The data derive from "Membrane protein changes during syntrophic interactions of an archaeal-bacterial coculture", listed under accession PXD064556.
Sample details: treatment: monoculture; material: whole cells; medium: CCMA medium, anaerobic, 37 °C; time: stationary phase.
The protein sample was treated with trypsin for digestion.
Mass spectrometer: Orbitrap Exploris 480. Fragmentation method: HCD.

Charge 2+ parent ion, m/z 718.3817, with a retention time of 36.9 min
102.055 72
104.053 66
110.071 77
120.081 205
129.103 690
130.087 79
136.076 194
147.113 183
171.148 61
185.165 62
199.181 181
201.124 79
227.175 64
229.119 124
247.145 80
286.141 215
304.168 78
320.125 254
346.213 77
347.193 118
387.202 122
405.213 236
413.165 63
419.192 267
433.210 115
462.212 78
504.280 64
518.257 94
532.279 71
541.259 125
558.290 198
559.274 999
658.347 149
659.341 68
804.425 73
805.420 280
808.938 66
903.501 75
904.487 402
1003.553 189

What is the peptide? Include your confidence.
IDGFVVFVPN(+0.98)AEK
Match probability: 0.98

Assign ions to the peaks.
102.06 immonium E | 120.08 immonium F | 129.10 y1-H2O | 130.09 y1-NH3 | 147.11 y1 | 201.12 a2 | 229.12 b2 | 247.15 internal-FV | 286.14 b3 | 304.17 internal-GFV | 320.13 internal-DGF | 346.21 internal-FVV | 347.19 y3 | 405.21 a4 | 413.17 internal-PN(+0.98)AE | 419.19 internal-DGFV | 433.21 b4 | 462.21 y4 | 504.28 a5 | 532.28 b5 | 541.26 y5-H2O | 559.27 y5 | 658.35 y6 | 805.42 y7 | 904.49 y8 | 1003.55 y9

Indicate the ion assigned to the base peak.
For m/z 559.274, the assignment is y5: the last 5 residues (PNAEK), charge 1+.

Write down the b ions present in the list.
b2, b3, b4 and b5.

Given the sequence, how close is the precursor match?
Expected m/z 718.3770; deviation +6.5 ppm.

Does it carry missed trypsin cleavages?
No, none.